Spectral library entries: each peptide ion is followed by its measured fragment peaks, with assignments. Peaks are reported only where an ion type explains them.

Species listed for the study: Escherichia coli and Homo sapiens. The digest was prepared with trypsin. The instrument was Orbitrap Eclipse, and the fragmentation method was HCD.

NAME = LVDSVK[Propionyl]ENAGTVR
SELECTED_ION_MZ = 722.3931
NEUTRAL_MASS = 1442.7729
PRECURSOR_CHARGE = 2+
#m/z;Int.;ion
159.076;10;GT internal
173.128;31;TV-28 internal
175.118;31;y1
185.164;42;a2
201.123;19;TV internal
203.066;8;DS internal
213.159;23;b2
230.113;7;AGT internal
284.124;13;VDS-18 internal
302.134;6;VDS internal
328.186;13;b3
397.208;17;b4-18
415.219;11;b4
432.256;16;y4
465.754;8;y8^2
503.294;10;y5
617.336;27;y6
746.379;53;y7
930.500;100;y8
1029.568;25;y9
1116.599;28;y10
1231.627;64;y11
//
How sure: high, 90%

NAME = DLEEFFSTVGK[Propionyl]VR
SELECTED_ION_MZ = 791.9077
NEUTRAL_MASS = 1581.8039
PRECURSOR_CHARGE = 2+
#m/z;Int.;ion
120.081;36;Imm-F
175.119;35;y1
201.123;65;a2
229.118;47;b2
231.097;6;EE-28 internal
241.082;7;EE-18 internal
242.150;15;GK[Propionyl] internal
243.134;9;LE internal
259.093;32;EE internal
274.187;14;y2
341.218;9;VGK[Propionyl] internal
358.161;28;b3
406.162;8;EEF internal
458.309;11;y3
487.204;32;b4
515.331;61;y4
614.399;30;y5
634.274;8;b5
715.447;37;y6
802.479;93;y7
949.547;100;y8
1096.615;63;y9
1225.660;41;y10
1354.704;8;y11
//
How sure: high, 90%